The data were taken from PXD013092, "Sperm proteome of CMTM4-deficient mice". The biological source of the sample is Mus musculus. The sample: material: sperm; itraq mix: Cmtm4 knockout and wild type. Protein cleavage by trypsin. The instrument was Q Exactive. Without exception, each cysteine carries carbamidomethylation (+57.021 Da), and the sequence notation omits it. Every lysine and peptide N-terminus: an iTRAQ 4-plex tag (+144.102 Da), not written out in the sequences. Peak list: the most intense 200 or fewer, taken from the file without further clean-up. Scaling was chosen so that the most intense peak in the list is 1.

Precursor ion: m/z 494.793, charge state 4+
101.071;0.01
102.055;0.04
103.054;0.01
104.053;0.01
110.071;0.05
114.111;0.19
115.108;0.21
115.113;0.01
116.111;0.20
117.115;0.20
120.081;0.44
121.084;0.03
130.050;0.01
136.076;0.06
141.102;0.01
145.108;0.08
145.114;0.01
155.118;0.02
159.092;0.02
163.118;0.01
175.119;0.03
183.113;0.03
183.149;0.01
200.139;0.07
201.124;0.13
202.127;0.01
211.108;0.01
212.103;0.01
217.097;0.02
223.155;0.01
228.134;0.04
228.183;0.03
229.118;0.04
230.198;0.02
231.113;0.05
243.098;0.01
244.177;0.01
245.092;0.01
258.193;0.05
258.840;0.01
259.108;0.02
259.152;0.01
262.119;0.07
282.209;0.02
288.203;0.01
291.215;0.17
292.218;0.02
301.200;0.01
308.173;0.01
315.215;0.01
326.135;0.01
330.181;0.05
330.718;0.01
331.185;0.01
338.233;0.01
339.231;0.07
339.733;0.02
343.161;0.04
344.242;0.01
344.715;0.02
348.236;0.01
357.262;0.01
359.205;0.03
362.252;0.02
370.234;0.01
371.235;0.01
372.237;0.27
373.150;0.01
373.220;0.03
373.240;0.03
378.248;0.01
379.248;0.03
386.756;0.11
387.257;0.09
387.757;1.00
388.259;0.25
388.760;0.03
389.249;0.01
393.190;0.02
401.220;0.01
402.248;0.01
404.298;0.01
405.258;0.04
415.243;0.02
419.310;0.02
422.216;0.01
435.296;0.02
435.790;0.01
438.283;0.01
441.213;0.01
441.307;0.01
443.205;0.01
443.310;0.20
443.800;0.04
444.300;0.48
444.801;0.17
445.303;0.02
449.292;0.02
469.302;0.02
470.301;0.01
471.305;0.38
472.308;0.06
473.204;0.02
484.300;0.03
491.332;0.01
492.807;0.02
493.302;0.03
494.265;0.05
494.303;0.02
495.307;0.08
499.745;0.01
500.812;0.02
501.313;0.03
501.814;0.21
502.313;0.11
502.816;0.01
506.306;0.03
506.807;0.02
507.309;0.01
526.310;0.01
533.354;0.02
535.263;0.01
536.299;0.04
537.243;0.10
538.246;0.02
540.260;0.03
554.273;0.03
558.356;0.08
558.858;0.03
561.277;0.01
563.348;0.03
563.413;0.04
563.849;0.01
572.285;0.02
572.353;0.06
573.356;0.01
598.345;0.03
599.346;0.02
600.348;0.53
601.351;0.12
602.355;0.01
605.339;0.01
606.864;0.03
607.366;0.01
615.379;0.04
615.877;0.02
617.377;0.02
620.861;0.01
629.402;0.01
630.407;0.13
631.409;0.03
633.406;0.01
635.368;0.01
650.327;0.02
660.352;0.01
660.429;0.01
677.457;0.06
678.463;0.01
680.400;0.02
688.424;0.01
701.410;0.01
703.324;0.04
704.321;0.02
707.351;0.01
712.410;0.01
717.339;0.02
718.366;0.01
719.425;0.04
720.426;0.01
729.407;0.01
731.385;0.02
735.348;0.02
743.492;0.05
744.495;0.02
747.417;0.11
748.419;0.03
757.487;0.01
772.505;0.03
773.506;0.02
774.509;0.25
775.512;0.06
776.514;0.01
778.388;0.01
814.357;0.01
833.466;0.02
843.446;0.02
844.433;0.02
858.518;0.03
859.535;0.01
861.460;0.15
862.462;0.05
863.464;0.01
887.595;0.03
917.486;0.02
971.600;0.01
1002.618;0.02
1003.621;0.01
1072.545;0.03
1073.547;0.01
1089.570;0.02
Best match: LGGVEFNIDLPNKK, probability 99%
Formula: C82[13C]9H150N21[15N]3O24; Bond coverage: 13 of 13; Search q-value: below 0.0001; Protein's organism: Mus musculus; Order not shown by the fragments: none
Peak assignments: y4^2+ at 387.757, b5 at 600.348, y5^2+ at 444.300, F immonium at 120.081, b4 at 471.305, b3 at 372.237, y4^2+ isotope at 388.259, y4 at 774.509, y6^2+ at 501.814, reporter ion at 115.108, a4 at 443.310, reporter ion at 116.111, reporter ion at 117.115, reporter ion at 114.111, y1 at 291.215, y5^2+ isotope at 444.801, b7 at 861.460, VE-CO internal at 201.124, b5 isotope at 601.351, y6^2+ isotope at 502.313, b6 at 747.417, cleaved tag at 145.108, y7^2+ at 558.356, NI-CO internal at 200.139, y3^2+ at 339.231, FN internal at 262.119, a5 at 572.353, y3 at 677.457, b4 isotope at 472.308, y4 isotope at 775.512, b7 isotope at 862.462, b1 at 258.193, NID internal at 343.161, E immonium at 102.055, VE internal at 229.118, y2 at 563.413, NI internal at 228.134, a6 at 719.425, y8^2+ at 615.379, b6 isotope at 748.419, y4^2+ 2nd isotope at 388.760, b9-NH3 at 1072.545, y4-NH3^2+ at 379.248, F immonium isotope at 121.084, PNK internal at 484.300, y7^2+ isotope at 558.858, b3 isotope at 373.240, y8-NH3^2+ at 606.864, y5 at 887.595, y6 at 1002.618, b7-NH3 at 844.433, y5^2+ 2nd isotope at 445.303, y9-NH3^2+ at 680.400, a1 at 230.198, y6-H2O^2+ at 492.807, y1 isotope at 292.218, y2^2+ at 282.209, y8^2+ isotope at 615.877, y3^2+ isotope at 339.733, b7-H2O at 843.446, b9 at 1089.570, a7 at 833.466, y6^2+ 2nd isotope at 502.816, y8-NH3^2+ isotope at 607.366, PN internal at 212.103, y3 isotope at 678.463, y4^3+ at 258.840, y3-NH3^2+ at 330.718, b6-H2O at 729.407, b9-NH3 isotope at 1073.547, b2 at 315.215, y3-NH3 at 660.429, VE-H2O internal at 211.108, b5 2nd isotope at 602.355, a5 isotope at 573.356, y5-NH3^2+ at 435.790, VE-CO internal isotope at 202.127, a3 at 344.242, y4-NH3 at 757.487, a6 isotope at 720.426, b7 2nd isotope at 863.464, y6 isotope at 1003.621, reporter ion at 115.113, y4 2nd isotope at 776.514